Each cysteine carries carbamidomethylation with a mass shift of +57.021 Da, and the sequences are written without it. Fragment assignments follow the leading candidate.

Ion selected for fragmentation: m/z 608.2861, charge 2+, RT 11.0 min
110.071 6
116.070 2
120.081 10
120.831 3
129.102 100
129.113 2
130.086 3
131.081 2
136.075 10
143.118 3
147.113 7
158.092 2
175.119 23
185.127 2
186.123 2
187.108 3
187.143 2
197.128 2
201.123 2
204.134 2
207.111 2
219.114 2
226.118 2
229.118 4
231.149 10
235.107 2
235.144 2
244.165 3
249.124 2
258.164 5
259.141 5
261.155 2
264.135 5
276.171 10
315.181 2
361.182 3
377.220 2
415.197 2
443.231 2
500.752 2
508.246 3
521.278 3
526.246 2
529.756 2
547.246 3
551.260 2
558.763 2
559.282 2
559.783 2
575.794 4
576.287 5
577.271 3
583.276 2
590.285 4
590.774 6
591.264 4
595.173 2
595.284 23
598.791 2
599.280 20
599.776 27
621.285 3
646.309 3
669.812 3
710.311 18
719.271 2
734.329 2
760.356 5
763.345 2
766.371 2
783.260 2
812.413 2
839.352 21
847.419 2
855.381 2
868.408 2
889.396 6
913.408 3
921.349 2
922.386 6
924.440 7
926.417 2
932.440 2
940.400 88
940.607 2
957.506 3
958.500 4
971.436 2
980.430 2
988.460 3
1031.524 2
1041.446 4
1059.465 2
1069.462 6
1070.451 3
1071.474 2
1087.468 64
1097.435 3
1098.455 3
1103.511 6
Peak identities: 175.119 = y1, 361.182 = y3, 508.246 = y4, 595.284 = y5, 710.311 = y6, 839.352 = y7, 940.400 = y8, 1087.468 = y9, 276.171 = b2, 377.220 = b3, 621.285 = b5, 855.381 = b7, 926.417 = b8, 1041.446 = b9, 158.092 = y1-17, 577.271 = y5-18, 922.386 = y8-18, 1069.462 = y9-18, 1070.451 = y9-17, 258.164 = b2-18, 259.141 = b2-17, 599.280 = parent-18^2, 599.776 = parent-17^2, 207.111 = int(SF-28), 219.114 = int(FA), 235.107 = int(SF), 249.124 = int(FT), 120.081 = F immonium, 129.113 = R immonium
Peptide matches:
1. KFTEDSFADR | 0.99
Mods: none
Molecular formula: C53H78N14O19
Monoisotopic mass: 1214.5568 Da
Cleavages seen: 9 of 9
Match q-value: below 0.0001

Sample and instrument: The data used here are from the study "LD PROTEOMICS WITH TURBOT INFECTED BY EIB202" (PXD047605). In terms of species, the sample is from Scophthalmus maximus. Experimental condition: material: liver lipid droplets; time: 48 hours post-injection; treatment: PBS injection (control). Proteins were subjected to digestion with trypsin. For these measurements the instrument was Q Exactive HF and fragmentation was done by HCD.